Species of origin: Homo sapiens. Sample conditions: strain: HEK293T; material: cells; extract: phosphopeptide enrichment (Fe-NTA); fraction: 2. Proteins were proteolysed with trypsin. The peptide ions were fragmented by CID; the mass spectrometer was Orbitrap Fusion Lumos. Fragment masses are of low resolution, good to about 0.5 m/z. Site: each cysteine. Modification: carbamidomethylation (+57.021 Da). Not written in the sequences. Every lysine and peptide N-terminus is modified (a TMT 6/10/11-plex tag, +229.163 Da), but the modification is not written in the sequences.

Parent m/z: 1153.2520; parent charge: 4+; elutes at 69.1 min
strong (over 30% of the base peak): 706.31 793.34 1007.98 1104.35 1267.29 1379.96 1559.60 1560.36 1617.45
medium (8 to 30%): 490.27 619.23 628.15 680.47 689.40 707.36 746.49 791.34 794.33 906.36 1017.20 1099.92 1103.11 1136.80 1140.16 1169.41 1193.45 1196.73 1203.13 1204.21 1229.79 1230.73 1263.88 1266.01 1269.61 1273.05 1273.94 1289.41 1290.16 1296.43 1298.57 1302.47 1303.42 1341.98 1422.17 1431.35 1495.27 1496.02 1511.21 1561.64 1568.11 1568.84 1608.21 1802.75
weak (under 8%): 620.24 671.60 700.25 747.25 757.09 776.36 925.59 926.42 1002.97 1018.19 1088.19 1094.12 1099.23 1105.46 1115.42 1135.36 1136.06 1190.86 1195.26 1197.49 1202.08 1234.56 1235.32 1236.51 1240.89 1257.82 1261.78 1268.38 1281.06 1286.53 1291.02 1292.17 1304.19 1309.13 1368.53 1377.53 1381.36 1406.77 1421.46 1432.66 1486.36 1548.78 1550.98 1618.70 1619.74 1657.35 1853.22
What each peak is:
y2 +NK: 490.27
y3 +E: 619.23
y4 +S: 706.31
y5 +S: 793.34
y6 +L: 906.36
y9 +GET: 1193.45
y11 +PS: 1377.53
y15++: 926.42
y16++ +Y: 1007.98
y19++ +ASK: 1266.01
y30+++: 1273.94
b4: 628.15
b5 +Y: 791.34
b7 +PE: 1017.20
b10 +EGV: 1302.47
b11 +E: 1431.35
b12 +E: 1560.36
b19++: 1298.57
b20++ +Y: 1379.96
b22++ +TE: 1495.27
b23++ +E: 1559.60
b24++ +D: 1617.45
y5-NH3: 776.36
b19-H2O++: 1289.41
b21-H3PO4++: 1381.36
b24-H3PO4++: 1568.11
b24-H2O++: 1608.21
y3 isotope: 620.24
y4 isotope: 707.36
y5 isotope: 794.33
b7 isotope: 1018.19
b10 isotope: 1303.42
Ranked matches: {"GPEDYPEEGVEES[+79.9663]S[+79.9663]GEASKYTEEDPSGETLSSENK": "45%", "GPEDYPEEGVEESS[+79.9663]GEAS[+79.9663]KYTEEDPSGETLSSENK": "25%", "GPEDYPEEGVEES[+79.9663]SGEAS[+79.9663]KYTEEDPSGETLSSENK": "20%"}
The site of the modification is ambiguous.
Source protein: DNA excision repair protein ERCC-6-like (ERCC6L, Q2NKX8)
Observed mass: 4608.979 Da